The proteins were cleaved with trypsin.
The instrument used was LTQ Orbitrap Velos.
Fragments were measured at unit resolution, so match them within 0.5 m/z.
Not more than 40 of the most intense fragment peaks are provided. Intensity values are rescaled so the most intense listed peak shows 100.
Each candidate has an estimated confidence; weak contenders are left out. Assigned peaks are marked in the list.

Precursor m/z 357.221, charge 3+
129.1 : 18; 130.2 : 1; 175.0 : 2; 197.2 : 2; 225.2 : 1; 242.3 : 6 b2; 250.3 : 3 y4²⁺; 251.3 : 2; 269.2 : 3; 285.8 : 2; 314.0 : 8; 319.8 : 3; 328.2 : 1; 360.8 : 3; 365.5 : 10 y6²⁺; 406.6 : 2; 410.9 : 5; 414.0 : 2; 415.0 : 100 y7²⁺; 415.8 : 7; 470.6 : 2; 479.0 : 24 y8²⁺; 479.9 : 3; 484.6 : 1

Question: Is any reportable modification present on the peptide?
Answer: No.

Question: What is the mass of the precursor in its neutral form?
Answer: Multiplying (m/z − 1.00728) by 3 gives a neutral mass of 1068.641 Da.

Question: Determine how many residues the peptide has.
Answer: The peptide is 9 residues long.

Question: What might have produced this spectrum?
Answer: LKVTERPAR [confident, 98%]

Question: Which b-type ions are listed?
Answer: b2.

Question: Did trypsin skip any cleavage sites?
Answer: 1 altogether: after K2.

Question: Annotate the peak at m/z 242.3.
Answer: Ion: b2. m/z: 242.3. Corresponds to the first 2 residues (LK), charge 1+.

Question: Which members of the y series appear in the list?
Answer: y4, y6, y7 and y8.